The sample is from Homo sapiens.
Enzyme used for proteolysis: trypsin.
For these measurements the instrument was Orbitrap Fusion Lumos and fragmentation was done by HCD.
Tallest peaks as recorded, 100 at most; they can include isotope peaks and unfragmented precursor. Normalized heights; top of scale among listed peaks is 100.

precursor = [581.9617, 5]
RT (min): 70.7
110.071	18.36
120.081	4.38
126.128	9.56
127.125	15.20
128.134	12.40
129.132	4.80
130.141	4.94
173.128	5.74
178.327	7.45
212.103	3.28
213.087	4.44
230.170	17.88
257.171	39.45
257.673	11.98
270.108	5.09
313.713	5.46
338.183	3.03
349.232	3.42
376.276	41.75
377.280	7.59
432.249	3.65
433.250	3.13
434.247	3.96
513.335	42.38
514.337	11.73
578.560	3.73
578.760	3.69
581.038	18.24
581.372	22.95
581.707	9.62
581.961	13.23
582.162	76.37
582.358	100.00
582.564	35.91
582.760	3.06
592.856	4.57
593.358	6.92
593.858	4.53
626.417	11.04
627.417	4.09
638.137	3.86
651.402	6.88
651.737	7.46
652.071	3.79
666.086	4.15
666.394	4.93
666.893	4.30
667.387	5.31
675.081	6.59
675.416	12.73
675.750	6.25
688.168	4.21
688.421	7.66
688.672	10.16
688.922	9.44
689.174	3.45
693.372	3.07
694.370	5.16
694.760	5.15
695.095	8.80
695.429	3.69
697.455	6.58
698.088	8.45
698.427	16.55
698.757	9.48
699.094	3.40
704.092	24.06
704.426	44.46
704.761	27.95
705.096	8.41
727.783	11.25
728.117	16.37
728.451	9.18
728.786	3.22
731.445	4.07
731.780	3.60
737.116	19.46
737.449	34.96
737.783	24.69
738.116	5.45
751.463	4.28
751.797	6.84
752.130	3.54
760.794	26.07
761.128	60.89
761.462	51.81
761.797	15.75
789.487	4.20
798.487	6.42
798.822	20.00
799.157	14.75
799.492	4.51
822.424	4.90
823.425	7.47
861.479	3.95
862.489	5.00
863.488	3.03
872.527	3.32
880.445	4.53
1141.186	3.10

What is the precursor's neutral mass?
2904.772 Da, the result of (m/z minus 1.00728) times 5.

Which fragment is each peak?
110.071 -> imm. H | 126.128 -> reporter ion | 127.125 -> reporter ion | 128.134 -> reporter ion | 129.132 -> reporter ion | 130.141 -> reporter ion | 230.170 -> tag ion | 257.171 -> y2^2 | 257.673 -> y2^2 iso1 | 313.713 -> y3^2 | 349.232 -> y4^2 | 376.276 -> y1 | 377.280 -> y1 iso1 | 513.335 -> y2 | 514.337 -> y2 iso1 | 578.560 -> prec-NH3^5 | 578.760 -> prec-NH3^5 iso1 | 581.961 -> prec^5 | 626.417 -> y3 | 627.417 -> y3 iso1 | 651.402 -> b13^3 | 651.737 -> b13^3 iso1 | 652.071 -> b13^3 iso2 | 675.081 -> b14^3 | 675.416 -> b14^3 iso1 | 675.750 -> b14^3 iso2 | 697.455 -> y4 | 704.092 -> b15^3 | 704.426 -> b15^3 iso1 | 704.761 -> b15^3 iso2 | 705.096 -> b15^3 iso3 | 737.116 -> b16^3 | 737.449 -> b16^3 iso1 | 737.783 -> b16^3 iso2 | 738.116 -> b16^3 iso3 | 760.794 -> b17^3 | 761.128 -> b17^3 iso1 | 761.462 -> b17^3 iso2 | 761.797 -> b17^3 iso3 | 798.487 -> b18^3 | 872.527 -> b6

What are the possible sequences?
* (tmt)-ILSTIDRELLK(tmt)PNASVALHK(tmt) 99%

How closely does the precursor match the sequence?
The calculated m/z is 581.9619, so the error is -0.4 ppm.

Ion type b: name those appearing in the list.
b6, b13, b14, b15, b16, b17 and b18.

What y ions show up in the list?
y1, y2, y3 and y4.